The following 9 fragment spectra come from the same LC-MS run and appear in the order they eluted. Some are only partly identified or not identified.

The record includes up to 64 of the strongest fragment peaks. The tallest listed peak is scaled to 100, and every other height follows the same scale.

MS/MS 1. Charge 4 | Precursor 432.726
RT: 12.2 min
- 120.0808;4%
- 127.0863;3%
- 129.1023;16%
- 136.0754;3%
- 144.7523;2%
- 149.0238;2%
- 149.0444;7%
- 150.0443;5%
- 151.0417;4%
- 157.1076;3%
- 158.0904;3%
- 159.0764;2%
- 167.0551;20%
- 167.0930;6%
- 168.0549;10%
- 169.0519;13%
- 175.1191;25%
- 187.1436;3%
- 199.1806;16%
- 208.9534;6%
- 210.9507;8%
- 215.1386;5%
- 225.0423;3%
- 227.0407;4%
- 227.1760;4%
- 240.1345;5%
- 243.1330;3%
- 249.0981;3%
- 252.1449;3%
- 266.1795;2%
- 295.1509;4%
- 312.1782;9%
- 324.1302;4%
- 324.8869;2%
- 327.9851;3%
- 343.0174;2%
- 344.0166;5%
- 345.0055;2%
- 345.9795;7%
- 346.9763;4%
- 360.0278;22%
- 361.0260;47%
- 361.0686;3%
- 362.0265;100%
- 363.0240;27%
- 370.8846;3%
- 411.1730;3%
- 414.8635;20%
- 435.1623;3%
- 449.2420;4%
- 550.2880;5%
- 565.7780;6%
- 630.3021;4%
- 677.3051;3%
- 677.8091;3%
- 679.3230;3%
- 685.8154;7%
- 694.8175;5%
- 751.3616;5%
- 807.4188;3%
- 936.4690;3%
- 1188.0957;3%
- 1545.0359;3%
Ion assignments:
- y1 +R, 175.1191
- y2 +H, 312.1782
- y3 +H, 449.2420
- y4 +T, 550.2880
- y5 +E, 679.3230
- y6 +K, 807.4188
- y7 +E, 936.4690
- y8^2 +H[Carbamidomethyl], 565.7780
- y9^2 +E, 630.3021
- y10^2 +E, 694.8175
- y11^2 +L, 751.3616
- b2 +IL, 227.1760
- y1-H2O, 157.1076
- y1-NH3, 158.0904
- y2-NH3, 295.1509
- y10-H2O^2, 685.8154
- a2, 199.1806
Likeliest peptide: ILLEEH[Carbamidomethyl]EKETHHR (70%)
Measured neutral mass: 1726.875 Da

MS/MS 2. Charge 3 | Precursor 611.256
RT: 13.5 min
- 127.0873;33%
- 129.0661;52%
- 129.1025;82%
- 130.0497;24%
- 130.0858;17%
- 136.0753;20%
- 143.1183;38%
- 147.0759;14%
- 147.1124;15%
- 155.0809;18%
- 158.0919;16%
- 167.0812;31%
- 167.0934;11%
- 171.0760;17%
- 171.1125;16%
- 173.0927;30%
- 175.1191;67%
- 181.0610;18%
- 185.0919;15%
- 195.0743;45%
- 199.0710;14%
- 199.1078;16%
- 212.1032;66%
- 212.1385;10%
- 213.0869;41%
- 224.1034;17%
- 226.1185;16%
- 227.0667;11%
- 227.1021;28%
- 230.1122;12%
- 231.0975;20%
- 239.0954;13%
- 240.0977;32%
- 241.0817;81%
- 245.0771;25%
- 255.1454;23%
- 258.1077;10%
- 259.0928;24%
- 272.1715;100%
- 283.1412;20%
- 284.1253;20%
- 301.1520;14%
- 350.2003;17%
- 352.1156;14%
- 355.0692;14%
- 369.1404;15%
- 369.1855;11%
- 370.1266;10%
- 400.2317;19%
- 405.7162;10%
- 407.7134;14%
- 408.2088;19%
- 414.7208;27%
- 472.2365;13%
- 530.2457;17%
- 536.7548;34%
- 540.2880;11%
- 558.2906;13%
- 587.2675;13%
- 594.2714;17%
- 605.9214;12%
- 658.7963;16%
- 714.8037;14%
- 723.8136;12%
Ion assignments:
- y1 +R, 175.1191
- y2 +P, 272.1715
- y3 +Q, 400.2317
- y5^2 +E[Methyl]R, 350.2003
- y6^2 +E, 414.7208
- y7^2 +D, 472.2365
- y8^2 +E, 536.7548
- y9^2 +D, 594.2714
- y10^2 +E, 658.7963
- b2 +QE, 258.1077
- y1-NH3, 158.0919
- y2-NH3, 255.1454
- y6-H2O^2, 405.7162
- y11-NH3^2, 714.8037
- b2-H2O, 240.0977
- b2-NH3, 241.0817
- b3-H2O, 369.1404
- b3-NH3, 370.1266
- a2, 230.1122
Likeliest peptide: QEEEEDEDEE[Methyl]RQPR (50%) or QEEEEDEDE[Methyl]ERQPR (20%) or QEEEEDED[Methyl]EERQPR (10%) or QEEEEDEDEER[Methyl]QPR (5%)
Measured neutral mass: 1830.746 Da

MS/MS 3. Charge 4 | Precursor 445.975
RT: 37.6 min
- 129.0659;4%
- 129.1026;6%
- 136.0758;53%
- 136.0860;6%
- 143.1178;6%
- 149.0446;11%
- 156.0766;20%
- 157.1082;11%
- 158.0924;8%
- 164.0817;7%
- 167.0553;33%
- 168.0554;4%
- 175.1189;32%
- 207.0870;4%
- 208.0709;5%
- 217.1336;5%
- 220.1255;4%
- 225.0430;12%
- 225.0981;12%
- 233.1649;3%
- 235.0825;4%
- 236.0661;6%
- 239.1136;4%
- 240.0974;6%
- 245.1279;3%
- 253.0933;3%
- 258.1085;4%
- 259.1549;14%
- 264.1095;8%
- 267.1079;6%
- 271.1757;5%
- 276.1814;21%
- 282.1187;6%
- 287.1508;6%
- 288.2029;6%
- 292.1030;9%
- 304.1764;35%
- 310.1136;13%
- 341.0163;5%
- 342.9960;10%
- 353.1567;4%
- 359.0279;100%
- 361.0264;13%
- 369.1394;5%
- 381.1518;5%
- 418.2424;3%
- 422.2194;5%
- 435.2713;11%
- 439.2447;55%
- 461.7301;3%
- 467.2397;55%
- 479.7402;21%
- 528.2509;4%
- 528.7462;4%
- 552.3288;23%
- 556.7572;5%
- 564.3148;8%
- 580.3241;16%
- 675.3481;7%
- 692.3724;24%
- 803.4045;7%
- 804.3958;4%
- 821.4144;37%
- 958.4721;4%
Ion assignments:
- y1 +R, 175.1189
- y2 +L, 288.2029
- y3 +F, 435.2713
- y4 +E, 564.3148
- y5 +Q, 692.3724
- y6 +E, 821.4144
- y7 +H, 958.4721
- y7^2, 479.7402
- b2 +RF, 304.1764
- b3 +Y, 467.2397
- b4 +L, 580.3241
- y1-H2O, 157.1082
- y1-NH3, 158.0924
- y2-NH3, 271.1757
- y3-NH3, 418.2424
- y5-NH3, 675.3481
- y6-H2O, 803.4045
- y6-NH3, 804.3958
- y8-H2O^2, 528.2509
- y8-NH3^2, 528.7462
- y9-H2O^2, 556.7572
- b2-NH3, 287.1508
- a2, 276.1814
- a3, 439.2447
- a4, 552.3288
- int AG, 129.0659
- int N[Deamidated]H-CO, 225.0981
- int HE-CO, 239.1136
- int EQ-H2O, 240.0974
- int N[Deamidated]H, 253.0933
- int EQ, 258.1085
- int HE, 267.1079
- int GN[Deamidated]H, 310.1136
- int AGN[Deamidated]H, 381.1518
- imm(Y), 136.0758
Likeliest peptide: RFYLAGN[Deamidated]HEQEFLR (90%)
Molecular formula: C81H117N23O23
Measured neutral mass: 1779.871 Da

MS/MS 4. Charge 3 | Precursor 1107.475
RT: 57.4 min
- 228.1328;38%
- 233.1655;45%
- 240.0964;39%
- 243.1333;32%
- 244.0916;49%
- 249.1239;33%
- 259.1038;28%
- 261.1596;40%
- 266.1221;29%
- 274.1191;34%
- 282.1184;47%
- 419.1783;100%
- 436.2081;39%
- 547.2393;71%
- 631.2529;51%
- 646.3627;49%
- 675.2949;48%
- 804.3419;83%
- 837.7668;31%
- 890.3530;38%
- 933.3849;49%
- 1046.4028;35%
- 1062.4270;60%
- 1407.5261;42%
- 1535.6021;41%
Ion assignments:
- b3 +SGH, 282.1184
- b4 +H, 419.1783
- b5 +Q, 547.2393
- b5^2, 274.1191
- b6 +Q, 675.2949
- b7 +E, 804.3419
- b8 +E, 933.3849
- b9 +E, 1062.4270
- b12 +SEE, 1407.5261
- b13 +Q, 1535.6021
- int FL-CO, 233.1655
- int NE, 244.0916
- int GNS, 259.1038
- int FL, 261.1596
Likeliest peptide: SGHHQQEEESEEQNEGNSVLSGFSSEFLAQ (60%)
Measured neutral mass: 3319.403 Da

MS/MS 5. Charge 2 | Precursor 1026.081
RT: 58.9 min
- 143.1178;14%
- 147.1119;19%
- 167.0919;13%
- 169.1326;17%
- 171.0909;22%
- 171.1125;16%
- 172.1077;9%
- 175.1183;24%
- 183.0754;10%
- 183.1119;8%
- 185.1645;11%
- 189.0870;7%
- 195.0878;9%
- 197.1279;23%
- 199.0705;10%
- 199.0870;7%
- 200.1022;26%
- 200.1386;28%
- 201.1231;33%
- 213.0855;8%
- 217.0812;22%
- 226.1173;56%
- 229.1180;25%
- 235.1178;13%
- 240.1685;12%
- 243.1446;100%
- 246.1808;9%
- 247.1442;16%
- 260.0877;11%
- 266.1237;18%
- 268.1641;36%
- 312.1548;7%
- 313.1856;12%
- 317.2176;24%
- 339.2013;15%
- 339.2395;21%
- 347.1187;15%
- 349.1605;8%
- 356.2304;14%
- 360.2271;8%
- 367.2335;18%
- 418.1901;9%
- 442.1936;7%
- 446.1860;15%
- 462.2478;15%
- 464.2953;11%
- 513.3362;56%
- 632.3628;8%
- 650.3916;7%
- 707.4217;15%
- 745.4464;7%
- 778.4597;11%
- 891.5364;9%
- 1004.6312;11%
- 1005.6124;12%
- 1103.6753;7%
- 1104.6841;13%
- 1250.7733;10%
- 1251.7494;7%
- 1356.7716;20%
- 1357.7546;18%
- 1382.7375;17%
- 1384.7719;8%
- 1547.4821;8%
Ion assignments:
- y1 +K, 147.1119
- y2 +V, 246.1808
- y3 +A, 317.2176
- y5 +PV, 513.3362
- y6 +H, 650.3916
- y7 +G, 707.4217
- y8 +A, 778.4597
- y9 +L, 891.5364
- y10 +I, 1004.6312
- y11 +V, 1103.6753
- y12 +F, 1250.7733
- b2 +AK[Carbamyl], 243.1446
- b3 +L, 356.2304
- b2-NH3, 226.1173
- b3-NH3, 339.2013
- b14-NH3, 1384.7719
- int SGD, 260.0877
- int AGH, 266.1237
- int PVA, 268.1641
- int SSGD, 347.1187
- int FVI, 360.2271
- int PVAV, 367.2335
Likeliest peptide: AK[Carbamyl]LSSGDVFVILAGHPVAVK (70%) or [Carbamyl]-AKLSSGDVFVILAGHPVAVK (15%)
Measured neutral mass: 2050.147 Da

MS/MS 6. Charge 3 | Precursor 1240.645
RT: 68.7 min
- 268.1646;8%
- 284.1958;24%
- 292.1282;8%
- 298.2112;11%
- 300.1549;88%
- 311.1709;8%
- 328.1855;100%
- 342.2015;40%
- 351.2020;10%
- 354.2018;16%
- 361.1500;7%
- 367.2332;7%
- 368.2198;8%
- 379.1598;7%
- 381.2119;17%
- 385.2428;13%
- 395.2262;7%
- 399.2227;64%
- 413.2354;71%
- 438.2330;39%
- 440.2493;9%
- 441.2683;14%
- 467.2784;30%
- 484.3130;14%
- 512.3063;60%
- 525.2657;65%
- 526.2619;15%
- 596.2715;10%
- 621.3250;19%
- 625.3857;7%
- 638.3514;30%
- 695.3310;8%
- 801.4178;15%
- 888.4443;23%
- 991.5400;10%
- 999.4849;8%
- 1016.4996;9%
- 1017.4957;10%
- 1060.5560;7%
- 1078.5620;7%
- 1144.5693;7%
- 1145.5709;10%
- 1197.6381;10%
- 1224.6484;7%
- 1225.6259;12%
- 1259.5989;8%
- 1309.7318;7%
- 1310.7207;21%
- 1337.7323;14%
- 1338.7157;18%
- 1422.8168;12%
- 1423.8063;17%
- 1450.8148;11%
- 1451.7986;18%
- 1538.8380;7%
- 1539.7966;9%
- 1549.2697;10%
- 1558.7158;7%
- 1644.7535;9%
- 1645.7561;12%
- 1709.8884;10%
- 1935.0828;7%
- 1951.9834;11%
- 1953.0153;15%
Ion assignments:
- y3 +FSK, 381.2119
- y4 +G, 438.2330
- y5 +S, 525.2657
- y6 +L, 638.3514
- y7 +Y, 801.4178
- y8 +S, 888.4443
- y9 +Q, 1016.4996
- y10 +Q, 1144.5693
- y11 +N[Deamidated], 1259.5989
- y14 +GNQ, 1558.7158
- y15 +S, 1645.7561
- b3 +VLD, 328.1855
- b4 +L, 441.2683
- b5 +A, 512.3063
- b6 +I, 625.3857
- y6-NH3, 621.3250
- y6-NH3^2, 311.1709
- y9-NH3, 999.4849
- a5, 484.3130
- int SGF, 292.1282
- int LAI, 298.2112
- int DLA, 300.1549
- int LDL, 342.2015
- int QSY-H2O, 361.1500
- int QSY, 379.1598
- int LDLA, 413.2354
- y9 iso1, 1017.4957
Likeliest peptide: VLDLAIPVNRPGQLQSFLLSGNQN[Deamidated]QQSYLSGFSK (65%) or VLDLAIPVNRPGQLQSFLLSGN[Deamidated]QNQQSYLSGFSK (10%) or VLDLAIPVNRPGQLQSFLLSGNQNQ[Deamidated]QSYLSGFSK (5%) or VLDLAIPVNRPGQLQSFLLSGNQ[Deamidated]NQQSYLSGFSK (5%)
Measured neutral mass: 3718.913 Da

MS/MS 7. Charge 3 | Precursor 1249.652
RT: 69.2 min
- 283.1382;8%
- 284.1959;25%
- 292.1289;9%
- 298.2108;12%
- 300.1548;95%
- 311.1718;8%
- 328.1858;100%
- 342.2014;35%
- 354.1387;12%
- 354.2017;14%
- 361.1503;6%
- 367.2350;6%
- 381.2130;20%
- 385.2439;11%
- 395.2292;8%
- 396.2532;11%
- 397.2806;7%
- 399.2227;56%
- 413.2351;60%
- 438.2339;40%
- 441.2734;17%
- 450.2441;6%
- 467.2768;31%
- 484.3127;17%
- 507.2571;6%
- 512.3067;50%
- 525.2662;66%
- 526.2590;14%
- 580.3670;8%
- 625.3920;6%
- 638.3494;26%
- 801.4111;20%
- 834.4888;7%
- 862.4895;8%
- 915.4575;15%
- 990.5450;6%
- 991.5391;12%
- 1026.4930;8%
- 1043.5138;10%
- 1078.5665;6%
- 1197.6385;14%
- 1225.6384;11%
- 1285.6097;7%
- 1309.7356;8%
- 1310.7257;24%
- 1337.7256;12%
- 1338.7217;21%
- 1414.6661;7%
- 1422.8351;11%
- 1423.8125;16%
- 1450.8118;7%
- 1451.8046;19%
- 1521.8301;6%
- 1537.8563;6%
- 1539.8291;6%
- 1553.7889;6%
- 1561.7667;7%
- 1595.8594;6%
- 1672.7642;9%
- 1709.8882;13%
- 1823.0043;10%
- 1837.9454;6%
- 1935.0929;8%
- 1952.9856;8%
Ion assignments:
- y3 +FSK, 381.2130
- y4 +G, 438.2339
- y5 +S, 525.2662
- y6 +L, 638.3494
- y7 +Y, 801.4111
- y8 +N, 915.4575
- y9 +Q, 1043.5138
- y11 +NQ, 1285.6097
- y12 +Q[Deamidated], 1414.6661
- y15 +SGN, 1672.7642
- y28^2, 1561.7667
- b3 +VLD, 328.1858
- b4 +L, 441.2734
- b5 +A, 512.3067
- b6 +I, 625.3920
- y5-H2O, 507.2571
- y9-NH3, 1026.4930
- a5, 484.3127
- int PGQ, 283.1382
- int SGF, 292.1289
- int LAI, 298.2108
- int DLA, 300.1548
- int PVN, 311.1718
- int LDL, 342.2014
Likeliest peptide: VLDLAIPVNRPGQLQSFLLSGNQ[Deamidated]NQQNYLSGFSK (55%) or VLDLAIPVNRPGQLQSFLLSGN[Deamidated]QNQQNYLSGFSK (15%) or VLDLAIPVNRPGQLQSFLLSGNQN[Deamidated]QQNYLSGFSK (5%)
Measured neutral mass: 3745.934 Da

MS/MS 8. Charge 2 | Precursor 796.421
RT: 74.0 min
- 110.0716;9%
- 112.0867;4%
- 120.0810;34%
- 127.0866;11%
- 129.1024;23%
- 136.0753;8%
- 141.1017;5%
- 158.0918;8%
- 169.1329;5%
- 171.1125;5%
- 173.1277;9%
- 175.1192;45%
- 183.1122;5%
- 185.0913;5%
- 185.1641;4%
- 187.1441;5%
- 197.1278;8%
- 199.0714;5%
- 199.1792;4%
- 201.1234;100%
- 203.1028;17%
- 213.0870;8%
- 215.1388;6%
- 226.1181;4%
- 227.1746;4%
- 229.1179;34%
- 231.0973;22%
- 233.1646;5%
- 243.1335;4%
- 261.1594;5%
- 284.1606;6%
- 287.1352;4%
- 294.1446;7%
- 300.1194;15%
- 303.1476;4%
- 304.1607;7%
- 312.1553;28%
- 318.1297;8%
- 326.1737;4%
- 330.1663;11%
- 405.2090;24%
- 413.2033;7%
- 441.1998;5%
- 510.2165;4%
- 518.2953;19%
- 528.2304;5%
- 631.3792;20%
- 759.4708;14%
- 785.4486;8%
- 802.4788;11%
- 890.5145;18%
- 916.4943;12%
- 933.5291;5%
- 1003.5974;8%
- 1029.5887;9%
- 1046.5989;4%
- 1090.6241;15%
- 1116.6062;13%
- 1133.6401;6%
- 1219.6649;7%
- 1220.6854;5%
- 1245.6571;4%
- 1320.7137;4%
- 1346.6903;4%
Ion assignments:
- y1 +R, 175.1192
- y2 +E, 304.1607
- y3 +T, 405.2090
- y4 +L, 518.2953
- y5 +I, 631.3792
- y6 +K[Carbamyl], 802.4788
- y7 +M, 933.5291
- y8 +L, 1046.5989
- y9 +S, 1133.6401
- b2 +DL, 229.1179
- b3 +T, 330.1663
- y1-NH3, 158.0918
- y2-NH3, 287.1352
- y6-NH3, 785.4486
- y7-NH3, 916.4943
- y8-NH3, 1029.5887
- y9-NH3, 1116.6062
- y10-NH3, 1245.6571
- y11-NH3, 1346.6903
- b3-H2O, 312.1553
- b4-H2O, 441.1998
- b5-H2O, 528.2304
- a2, 201.1234
- int LT-CO, 187.1441
- int LT-H2O, 197.1278
- int IL-CO, 199.1792
- int TE-CO, 203.1028
- int TE-H2O, 213.0870
- int LT, 215.1388
- int IL, 227.1746
- int TE, 231.0973
- int TES-H2O, 300.1194
- int MK[Carbamyl], 303.1476
- int TES, 318.1297
- imm(R-NH3), 112.0867
Likeliest peptide: DLTESLMK[Carbamyl]ILTER (90%)
Molecular formula: C67H118N18O24S
Measured neutral mass: 1590.827 Da

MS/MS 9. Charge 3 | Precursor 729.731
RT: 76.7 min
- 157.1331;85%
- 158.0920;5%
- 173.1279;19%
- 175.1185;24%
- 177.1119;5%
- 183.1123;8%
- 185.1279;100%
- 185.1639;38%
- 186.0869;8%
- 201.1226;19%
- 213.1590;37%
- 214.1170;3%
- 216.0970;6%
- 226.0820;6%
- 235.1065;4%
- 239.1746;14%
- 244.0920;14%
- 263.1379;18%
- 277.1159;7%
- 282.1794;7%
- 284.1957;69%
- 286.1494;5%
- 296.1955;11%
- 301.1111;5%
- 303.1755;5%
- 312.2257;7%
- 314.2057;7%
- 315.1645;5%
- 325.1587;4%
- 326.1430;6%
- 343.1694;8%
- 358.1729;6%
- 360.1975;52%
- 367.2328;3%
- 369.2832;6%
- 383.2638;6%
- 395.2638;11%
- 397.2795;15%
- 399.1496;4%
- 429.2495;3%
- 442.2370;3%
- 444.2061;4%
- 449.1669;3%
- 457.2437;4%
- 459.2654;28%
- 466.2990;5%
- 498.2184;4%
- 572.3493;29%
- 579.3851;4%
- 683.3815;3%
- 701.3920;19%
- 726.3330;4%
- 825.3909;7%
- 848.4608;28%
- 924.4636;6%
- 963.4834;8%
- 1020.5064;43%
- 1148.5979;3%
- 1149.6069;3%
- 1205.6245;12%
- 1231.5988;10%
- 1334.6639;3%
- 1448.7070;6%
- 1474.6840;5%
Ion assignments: -
Likeliest peptide: unassigned
Measured neutral mass: 2186.171 Da

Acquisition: Protein cleavage by trypsin. Precursors were fragmented using HCD.